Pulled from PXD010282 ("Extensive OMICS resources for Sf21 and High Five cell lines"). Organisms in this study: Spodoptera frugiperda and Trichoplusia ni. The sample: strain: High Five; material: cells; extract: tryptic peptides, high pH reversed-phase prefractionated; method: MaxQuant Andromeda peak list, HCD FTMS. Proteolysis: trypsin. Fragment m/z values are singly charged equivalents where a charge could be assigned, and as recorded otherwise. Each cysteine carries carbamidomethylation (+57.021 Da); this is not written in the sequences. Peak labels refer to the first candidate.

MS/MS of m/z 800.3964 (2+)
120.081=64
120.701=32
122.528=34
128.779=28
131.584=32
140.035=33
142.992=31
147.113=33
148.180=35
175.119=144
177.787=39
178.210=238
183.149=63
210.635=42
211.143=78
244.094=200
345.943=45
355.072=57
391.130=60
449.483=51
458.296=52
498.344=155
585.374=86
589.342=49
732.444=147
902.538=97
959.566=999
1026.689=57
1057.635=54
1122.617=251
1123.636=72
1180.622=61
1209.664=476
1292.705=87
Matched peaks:
175.119 y1
498.344 y4
585.374 y5
732.444 y6
902.538 y8
959.566 y9
1122.617 y10
1209.664 y11
244.094 b2
391.130 b3
1292.705 y12-CH4SO
183.149 PL-CO internal
211.143 PL internal
120.081 F immonium
Sequences that fit:
- DQM(ox)SYGGLFSPLLR (99%)
Elemental formula: C71H110N18O22S
Monoisotopic mass: 1598.7763 Da
Error: +1.2 ppm
Matched intensity: 73%
Bond coverage: 9 of 13